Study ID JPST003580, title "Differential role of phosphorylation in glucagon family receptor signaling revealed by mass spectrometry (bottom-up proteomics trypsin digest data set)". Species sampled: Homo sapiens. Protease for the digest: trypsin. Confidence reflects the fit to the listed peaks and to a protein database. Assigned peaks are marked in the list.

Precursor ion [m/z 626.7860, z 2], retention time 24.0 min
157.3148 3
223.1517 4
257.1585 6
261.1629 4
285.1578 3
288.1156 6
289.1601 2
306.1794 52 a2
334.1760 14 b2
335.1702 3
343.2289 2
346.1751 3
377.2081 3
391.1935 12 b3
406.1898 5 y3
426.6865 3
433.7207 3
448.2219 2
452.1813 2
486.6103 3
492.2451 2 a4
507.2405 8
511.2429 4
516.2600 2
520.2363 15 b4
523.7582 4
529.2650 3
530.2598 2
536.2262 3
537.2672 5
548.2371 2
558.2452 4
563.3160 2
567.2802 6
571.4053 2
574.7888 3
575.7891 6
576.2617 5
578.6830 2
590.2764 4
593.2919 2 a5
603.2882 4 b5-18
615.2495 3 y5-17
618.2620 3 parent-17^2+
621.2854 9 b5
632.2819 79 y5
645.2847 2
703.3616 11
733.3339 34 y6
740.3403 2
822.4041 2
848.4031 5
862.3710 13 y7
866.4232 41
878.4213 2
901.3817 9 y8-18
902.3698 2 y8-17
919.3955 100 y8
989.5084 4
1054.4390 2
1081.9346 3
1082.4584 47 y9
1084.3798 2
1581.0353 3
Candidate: (+57.02)-IYGETPEAC(+57.02)R
Confidence: 85%
Modifications: carbamidomethylation on the N-terminus and carbamidomethylation on C9 | Formula: C52H81N15O19S | Monoisotopic mass: 1251.5554 Da | Explained intensity: 67% | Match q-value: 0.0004 | Protein's organism: Homo sapiens